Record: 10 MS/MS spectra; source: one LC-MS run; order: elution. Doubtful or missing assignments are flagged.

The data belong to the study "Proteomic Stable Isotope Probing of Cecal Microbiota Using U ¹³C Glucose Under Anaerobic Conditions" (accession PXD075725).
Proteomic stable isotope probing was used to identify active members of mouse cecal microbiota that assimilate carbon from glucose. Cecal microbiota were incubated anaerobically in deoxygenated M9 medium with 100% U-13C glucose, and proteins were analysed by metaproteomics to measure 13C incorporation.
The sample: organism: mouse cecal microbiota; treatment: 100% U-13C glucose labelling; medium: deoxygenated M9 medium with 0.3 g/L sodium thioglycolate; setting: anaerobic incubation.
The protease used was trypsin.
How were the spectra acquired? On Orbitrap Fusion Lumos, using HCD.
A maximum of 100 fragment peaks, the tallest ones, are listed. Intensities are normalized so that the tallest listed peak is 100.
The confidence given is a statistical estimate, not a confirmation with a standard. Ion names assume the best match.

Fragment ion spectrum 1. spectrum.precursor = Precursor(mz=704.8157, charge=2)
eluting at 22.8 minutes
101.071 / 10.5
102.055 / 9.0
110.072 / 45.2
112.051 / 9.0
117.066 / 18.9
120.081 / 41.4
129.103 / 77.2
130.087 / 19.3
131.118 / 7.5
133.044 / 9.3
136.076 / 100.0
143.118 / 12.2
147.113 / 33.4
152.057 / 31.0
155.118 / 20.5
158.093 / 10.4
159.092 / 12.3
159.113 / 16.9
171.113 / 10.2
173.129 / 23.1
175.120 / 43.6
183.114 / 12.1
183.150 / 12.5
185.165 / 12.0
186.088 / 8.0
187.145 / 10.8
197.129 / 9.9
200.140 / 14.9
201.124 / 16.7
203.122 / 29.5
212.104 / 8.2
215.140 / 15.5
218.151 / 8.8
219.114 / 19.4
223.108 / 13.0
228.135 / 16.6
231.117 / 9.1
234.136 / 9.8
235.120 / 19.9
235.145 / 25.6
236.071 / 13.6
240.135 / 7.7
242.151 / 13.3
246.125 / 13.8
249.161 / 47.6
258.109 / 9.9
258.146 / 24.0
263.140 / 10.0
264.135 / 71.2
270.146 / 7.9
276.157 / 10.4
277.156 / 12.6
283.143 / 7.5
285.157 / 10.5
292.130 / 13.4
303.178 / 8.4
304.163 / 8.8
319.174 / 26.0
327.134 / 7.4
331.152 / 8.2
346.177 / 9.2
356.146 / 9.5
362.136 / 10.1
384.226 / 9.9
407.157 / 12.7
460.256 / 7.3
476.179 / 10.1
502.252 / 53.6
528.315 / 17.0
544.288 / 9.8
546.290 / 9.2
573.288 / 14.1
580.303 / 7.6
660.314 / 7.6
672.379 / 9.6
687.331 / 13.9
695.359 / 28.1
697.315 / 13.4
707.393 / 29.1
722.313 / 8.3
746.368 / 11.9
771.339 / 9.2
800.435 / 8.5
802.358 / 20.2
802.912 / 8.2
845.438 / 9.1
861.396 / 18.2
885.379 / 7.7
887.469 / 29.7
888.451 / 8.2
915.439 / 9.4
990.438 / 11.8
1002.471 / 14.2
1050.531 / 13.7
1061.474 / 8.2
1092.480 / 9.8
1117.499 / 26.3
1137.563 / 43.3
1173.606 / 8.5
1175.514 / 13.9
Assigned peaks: -
Call: no confident match

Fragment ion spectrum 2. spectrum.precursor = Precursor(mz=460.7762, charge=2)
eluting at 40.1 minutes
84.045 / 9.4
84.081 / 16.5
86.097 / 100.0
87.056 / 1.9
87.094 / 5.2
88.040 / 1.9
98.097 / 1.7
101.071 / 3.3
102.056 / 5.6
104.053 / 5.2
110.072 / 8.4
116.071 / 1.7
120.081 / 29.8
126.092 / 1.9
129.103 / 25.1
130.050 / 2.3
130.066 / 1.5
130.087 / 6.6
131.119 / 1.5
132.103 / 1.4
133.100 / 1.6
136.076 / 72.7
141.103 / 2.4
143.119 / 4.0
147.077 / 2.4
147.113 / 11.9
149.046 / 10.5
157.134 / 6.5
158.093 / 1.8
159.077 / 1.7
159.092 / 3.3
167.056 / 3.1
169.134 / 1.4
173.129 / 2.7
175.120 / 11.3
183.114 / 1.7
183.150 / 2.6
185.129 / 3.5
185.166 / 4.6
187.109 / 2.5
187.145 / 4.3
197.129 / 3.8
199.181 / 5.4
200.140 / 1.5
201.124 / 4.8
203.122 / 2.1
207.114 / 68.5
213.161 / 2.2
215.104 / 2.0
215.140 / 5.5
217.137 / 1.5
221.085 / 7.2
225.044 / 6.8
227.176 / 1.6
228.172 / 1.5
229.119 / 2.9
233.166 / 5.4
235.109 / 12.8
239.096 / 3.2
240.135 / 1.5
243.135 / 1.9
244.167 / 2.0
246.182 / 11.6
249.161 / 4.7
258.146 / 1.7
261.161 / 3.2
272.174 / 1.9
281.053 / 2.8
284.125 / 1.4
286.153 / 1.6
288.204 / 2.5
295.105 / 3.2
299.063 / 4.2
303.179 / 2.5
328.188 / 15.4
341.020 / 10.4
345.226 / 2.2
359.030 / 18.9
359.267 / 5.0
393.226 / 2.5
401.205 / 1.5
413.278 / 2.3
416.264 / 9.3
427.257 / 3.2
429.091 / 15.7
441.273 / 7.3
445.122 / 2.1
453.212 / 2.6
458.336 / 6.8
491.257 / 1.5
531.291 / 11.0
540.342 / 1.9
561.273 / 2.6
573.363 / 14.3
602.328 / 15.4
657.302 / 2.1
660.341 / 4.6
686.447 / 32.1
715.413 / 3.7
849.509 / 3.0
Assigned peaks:
* 147.113 = y1
* 246.182 = y2
* 359.267 = y3
* 458.336 = y4
* 573.363 = y5
* 686.447 = y6
* 849.509 = y7
* 235.109 = b2
* 129.103 = y1-H2O
* 130.087 = y1-NH3
* 228.172 = y2-H2O
* 207.114 = a2
* 185.166 = int(VI-CO)
* 187.109 = int(DV-CO)
* 201.124 = int(LD-CO)
* 213.161 = int(VI)
* 215.104 = int(DV)
* 229.119 = int(LD)
* 328.188 = int(LDV)
* 427.257 = int(DVIV)
* 441.273 = int(LDVI)
* 84.081 = immonium K-NH3
* 86.097 = immonium L/I
* 88.040 = immonium D
* 136.076 = immonium Y
Call: AYLDVIVK
Assignment confidence: confident
Formula: C44H73N9O12 | Theoretical neutral mass: 919.5379 Da | Intensity explained: 56% | Bonds covered: 7 of 7

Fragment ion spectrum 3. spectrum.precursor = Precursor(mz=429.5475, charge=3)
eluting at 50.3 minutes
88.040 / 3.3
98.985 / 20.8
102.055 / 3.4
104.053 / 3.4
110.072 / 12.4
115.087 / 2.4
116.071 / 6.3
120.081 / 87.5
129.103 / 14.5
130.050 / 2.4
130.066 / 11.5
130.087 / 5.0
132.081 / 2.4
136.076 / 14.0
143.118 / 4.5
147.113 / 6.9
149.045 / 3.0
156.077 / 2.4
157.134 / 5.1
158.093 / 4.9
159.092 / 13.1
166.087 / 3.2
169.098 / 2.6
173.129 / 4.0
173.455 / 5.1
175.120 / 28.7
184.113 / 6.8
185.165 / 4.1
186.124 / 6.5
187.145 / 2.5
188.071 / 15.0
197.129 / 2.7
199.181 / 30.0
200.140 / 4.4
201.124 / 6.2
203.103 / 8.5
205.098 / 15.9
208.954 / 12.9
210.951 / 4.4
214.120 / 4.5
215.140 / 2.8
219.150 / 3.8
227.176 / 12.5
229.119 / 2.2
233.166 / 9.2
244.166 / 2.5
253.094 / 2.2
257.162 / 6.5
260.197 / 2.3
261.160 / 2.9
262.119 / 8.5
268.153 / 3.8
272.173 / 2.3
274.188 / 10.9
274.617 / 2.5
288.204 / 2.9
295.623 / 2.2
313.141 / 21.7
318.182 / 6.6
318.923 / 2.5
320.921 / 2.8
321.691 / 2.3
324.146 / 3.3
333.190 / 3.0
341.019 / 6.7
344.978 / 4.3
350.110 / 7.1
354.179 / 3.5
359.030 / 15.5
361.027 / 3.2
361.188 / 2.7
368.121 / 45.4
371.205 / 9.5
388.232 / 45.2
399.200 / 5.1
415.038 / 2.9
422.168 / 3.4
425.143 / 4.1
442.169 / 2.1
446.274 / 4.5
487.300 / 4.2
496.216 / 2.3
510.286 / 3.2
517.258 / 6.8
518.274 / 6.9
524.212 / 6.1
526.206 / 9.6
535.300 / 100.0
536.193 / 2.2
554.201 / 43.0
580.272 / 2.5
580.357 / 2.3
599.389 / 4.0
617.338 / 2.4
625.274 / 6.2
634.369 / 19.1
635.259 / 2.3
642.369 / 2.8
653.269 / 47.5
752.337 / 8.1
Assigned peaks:
* 175.120 = y1
* 274.188 = y2
* 388.232 = y3
* 535.300 = y4
* 268.153 = y4++
* 634.369 = y5
* 368.121 = b3
* 554.201 = b4
* 653.269 = b5
* 752.337 = b6
* 158.093 = y1-NH3
* 257.162 = y2-NH3
* 371.205 = y3-NH3
* 518.274 = y4-NH3
* 617.338 = y5-NH3
* 350.110 = b3-H2O
* 536.193 = b4-H2O
* 635.259 = b5-H2O
* 88.040 = a1
* 526.206 = a4
* 625.274 = a5
* 186.124 = int(NV-CO)
* 214.120 = int(NV)
* 253.094 = int(DH)
* 262.119 = int(FN)
* 324.146 = int(HW)
* 361.188 = int(VFN)
* 110.072 = immonium H
* 120.081 = immonium F
* 159.092 = immonium W
Call: DDHWVVFNVR
Assignment confidence: confident
Formula: C59H83N17O16 | Theoretical neutral mass: 1285.6204 Da | Intensity explained: 57% | Bonds covered: 7 of 9

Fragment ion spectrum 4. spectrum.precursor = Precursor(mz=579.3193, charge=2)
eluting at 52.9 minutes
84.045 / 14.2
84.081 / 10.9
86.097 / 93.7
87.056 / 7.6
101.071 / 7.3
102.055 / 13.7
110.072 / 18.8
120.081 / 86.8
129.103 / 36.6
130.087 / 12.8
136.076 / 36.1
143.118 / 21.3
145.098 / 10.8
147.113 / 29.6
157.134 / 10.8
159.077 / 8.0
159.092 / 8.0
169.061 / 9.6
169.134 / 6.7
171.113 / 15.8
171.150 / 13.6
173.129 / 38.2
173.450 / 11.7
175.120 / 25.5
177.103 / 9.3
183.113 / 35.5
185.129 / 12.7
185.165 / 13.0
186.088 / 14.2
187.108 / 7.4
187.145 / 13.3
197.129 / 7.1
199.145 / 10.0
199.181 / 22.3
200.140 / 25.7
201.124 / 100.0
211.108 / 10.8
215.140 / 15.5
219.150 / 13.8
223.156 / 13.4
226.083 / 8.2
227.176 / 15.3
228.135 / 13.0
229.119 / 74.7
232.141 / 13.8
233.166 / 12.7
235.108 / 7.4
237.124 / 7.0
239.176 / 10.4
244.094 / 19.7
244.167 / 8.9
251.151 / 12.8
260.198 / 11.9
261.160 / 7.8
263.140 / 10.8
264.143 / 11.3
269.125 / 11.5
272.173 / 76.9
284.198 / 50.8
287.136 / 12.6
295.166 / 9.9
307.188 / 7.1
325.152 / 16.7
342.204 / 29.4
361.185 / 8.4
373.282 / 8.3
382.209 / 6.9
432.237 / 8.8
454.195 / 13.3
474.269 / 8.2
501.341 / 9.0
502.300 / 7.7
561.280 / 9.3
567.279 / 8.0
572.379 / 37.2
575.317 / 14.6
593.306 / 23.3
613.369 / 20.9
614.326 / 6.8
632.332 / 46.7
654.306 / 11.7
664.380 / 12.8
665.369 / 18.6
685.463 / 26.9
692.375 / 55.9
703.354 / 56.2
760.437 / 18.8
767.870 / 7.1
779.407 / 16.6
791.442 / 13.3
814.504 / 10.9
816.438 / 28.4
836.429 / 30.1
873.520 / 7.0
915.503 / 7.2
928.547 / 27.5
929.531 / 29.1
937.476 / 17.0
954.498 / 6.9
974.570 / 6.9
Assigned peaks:
* 175.120 = y1
* 432.237 = y3
* 561.280 = y4
* 703.354 = y6
* 816.438 = y7
* 929.531 = y8
* 229.119 = b2
* 342.204 = b3
* 211.108 = b2-H2O
* 201.124 = a2
* 84.045 = immonium E-H2O
* 86.097 = immonium L/I
* 102.055 = immonium E
* 159.092 = immonium W
Call: VELLAAEAWR
Assignment confidence: likely
Likely interfering peptide: EVNELAQILK, 2+, precursor 578.83. Ions: y1 147.113, y2 260.198, y3 373.282, y4 501.341, y5 572.379, y6 685.463, y7 814.504, y8 928.547

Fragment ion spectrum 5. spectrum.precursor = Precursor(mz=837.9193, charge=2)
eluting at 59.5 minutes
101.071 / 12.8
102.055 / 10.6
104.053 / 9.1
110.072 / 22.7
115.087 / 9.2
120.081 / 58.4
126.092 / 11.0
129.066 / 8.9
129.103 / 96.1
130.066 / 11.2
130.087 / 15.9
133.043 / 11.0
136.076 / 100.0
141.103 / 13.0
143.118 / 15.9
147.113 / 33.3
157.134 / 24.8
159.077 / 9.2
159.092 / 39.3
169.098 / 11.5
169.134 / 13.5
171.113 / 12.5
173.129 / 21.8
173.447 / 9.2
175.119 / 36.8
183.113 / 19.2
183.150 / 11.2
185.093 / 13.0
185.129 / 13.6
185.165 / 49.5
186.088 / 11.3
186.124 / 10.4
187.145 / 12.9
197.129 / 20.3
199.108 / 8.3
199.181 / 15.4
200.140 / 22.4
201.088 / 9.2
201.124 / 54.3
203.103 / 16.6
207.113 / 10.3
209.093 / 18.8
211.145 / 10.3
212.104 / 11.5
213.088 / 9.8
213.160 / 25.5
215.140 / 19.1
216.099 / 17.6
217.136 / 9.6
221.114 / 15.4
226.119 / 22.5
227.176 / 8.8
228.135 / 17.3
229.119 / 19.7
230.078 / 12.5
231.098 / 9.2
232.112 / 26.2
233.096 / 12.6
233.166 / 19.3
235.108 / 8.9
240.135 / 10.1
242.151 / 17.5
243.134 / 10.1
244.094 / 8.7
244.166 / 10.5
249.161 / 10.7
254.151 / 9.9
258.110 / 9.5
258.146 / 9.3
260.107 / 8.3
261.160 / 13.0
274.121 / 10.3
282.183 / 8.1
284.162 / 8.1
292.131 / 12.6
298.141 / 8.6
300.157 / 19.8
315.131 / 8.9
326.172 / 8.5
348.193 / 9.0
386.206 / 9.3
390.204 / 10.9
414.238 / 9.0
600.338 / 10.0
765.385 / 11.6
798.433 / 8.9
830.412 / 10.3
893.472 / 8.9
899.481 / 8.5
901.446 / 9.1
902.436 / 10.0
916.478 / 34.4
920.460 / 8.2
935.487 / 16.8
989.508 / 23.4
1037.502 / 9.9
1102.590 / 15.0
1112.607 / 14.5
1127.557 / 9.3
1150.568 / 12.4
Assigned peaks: -
Call: unknown

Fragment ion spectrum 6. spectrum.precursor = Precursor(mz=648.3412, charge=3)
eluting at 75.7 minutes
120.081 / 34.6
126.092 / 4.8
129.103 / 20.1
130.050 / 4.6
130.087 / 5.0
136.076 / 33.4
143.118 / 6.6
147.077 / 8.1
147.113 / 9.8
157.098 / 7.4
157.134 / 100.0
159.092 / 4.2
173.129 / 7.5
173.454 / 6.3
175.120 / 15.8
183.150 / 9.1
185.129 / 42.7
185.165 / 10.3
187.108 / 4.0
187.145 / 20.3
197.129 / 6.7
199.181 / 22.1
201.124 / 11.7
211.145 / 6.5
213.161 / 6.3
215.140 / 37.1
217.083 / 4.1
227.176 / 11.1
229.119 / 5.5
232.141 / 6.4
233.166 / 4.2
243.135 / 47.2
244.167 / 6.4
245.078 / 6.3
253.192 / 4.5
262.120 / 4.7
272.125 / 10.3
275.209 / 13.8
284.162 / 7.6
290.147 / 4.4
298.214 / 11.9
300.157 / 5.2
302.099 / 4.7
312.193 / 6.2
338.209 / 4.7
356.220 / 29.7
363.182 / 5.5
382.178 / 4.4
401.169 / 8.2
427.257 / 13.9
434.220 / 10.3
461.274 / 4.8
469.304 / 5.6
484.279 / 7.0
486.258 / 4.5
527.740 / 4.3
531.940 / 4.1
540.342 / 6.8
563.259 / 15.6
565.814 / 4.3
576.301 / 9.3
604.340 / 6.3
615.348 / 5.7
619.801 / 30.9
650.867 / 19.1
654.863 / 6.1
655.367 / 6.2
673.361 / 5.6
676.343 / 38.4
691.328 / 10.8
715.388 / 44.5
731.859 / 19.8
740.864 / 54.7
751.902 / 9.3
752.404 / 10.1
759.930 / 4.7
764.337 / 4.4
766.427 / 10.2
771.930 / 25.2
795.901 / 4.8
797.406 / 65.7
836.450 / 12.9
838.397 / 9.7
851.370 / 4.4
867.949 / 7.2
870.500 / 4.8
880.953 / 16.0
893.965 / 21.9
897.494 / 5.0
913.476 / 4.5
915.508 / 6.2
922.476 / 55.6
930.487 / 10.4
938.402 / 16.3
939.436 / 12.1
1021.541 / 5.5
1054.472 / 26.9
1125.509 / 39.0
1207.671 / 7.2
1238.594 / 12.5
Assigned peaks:
* 175.120 = y1
* 565.814 = y9++
* 615.348 = y10++
* 650.867 = y11++
* 715.388 = y12++
* 771.930 = y13++
* 836.450 = y14++
* 893.965 = y15++
* 922.476 = y16++
* 157.098 = b2
* 272.125 = b3
* 401.169 = b4
* 913.476 = y16-H2O++
* 129.103 = a2
Call: VGDEIEAVILTLDRDER
Assignment confidence: confident
Formula: C82H139N23O31 | Theoretical neutral mass: 1942.0007 Da | Intensity explained: 18% | Bonds covered: 9 of 16

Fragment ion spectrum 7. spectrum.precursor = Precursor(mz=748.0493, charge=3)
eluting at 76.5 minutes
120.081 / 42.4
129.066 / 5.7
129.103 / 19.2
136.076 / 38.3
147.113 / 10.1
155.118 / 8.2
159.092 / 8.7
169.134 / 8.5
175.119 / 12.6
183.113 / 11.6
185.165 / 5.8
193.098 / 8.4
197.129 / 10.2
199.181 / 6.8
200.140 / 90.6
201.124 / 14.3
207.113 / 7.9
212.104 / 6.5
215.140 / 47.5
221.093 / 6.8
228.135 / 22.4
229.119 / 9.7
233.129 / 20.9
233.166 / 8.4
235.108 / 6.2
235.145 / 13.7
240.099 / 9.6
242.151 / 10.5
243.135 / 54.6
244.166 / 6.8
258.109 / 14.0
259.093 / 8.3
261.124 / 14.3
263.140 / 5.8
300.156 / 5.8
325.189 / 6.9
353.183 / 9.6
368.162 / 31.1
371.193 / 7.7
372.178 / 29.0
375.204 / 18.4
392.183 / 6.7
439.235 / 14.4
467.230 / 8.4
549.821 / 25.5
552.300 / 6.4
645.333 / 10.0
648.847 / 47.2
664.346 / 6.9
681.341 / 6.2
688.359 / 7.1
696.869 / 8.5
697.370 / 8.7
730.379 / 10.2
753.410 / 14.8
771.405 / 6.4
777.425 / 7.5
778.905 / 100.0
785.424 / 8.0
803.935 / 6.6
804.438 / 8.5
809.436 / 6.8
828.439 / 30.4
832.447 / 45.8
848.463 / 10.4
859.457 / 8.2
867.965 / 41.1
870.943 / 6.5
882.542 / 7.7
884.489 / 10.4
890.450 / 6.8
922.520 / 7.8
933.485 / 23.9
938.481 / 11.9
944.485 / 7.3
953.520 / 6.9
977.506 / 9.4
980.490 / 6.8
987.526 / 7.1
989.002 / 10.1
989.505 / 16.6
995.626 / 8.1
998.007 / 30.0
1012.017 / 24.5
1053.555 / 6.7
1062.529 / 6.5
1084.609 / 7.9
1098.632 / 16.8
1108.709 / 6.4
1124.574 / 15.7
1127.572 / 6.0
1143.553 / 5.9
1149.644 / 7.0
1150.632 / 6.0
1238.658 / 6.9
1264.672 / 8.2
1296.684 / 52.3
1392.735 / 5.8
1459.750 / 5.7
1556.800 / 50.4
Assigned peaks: -
Call: no reliable match

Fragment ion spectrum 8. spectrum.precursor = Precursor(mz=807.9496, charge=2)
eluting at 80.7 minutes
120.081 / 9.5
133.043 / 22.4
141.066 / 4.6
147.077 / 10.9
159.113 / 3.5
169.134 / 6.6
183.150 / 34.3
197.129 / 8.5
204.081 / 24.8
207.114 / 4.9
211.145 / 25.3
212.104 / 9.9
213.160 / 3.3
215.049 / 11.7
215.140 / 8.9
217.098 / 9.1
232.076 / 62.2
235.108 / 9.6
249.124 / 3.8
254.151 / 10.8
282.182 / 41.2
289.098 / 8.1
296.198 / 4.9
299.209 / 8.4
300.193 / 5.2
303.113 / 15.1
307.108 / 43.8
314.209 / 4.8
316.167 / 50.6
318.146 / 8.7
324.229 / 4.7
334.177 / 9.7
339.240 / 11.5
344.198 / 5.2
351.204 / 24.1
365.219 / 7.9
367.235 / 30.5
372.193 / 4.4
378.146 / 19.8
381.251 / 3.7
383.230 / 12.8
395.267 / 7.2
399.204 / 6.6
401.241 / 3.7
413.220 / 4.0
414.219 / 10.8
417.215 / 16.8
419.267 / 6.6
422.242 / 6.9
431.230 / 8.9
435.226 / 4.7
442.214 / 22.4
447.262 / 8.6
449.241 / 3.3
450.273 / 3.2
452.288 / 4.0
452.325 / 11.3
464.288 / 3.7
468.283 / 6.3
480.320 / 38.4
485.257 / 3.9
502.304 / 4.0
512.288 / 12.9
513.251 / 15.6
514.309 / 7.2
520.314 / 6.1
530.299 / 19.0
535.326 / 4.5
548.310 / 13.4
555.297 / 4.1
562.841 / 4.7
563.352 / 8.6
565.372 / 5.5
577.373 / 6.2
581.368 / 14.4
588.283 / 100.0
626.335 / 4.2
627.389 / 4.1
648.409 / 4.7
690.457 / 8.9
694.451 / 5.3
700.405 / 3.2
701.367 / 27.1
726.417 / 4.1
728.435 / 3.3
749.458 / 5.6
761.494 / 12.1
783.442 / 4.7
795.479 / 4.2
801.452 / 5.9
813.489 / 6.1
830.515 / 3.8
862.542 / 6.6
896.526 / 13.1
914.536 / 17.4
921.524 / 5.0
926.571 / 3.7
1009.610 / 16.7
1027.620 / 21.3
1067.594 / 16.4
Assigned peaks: -
Call: no peptide assigned

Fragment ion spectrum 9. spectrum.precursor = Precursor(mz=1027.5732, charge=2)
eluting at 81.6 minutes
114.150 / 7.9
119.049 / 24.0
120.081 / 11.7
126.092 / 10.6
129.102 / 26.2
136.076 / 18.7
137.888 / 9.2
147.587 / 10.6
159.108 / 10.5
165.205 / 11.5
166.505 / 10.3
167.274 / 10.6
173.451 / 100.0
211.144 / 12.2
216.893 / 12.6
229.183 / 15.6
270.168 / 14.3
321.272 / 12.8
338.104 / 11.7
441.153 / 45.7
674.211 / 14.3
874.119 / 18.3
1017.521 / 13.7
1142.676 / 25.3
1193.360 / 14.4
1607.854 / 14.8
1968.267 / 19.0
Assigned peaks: -
Call: unassigned

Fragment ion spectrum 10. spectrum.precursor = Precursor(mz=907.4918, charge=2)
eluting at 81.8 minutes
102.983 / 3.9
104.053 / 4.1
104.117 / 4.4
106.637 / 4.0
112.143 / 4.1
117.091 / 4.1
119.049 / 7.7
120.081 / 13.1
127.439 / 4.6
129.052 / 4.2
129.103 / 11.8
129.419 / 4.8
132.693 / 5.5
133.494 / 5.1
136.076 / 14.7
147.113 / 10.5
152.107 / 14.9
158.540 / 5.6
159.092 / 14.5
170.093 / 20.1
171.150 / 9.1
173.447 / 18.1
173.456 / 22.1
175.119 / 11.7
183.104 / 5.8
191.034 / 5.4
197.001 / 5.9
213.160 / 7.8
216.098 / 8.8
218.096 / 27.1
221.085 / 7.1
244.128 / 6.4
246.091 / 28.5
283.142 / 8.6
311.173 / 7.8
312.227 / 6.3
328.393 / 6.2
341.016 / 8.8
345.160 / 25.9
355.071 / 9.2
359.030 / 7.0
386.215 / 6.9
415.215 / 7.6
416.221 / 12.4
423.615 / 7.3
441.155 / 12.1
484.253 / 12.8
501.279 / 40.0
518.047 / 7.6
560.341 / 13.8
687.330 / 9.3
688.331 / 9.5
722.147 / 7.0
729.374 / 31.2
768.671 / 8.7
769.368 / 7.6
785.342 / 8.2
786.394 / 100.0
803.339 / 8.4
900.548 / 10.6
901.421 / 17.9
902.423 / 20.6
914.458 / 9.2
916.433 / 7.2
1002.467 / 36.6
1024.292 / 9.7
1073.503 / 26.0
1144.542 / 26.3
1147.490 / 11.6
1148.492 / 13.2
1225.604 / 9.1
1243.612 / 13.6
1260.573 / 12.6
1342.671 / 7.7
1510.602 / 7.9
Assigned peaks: -
Call: no confident match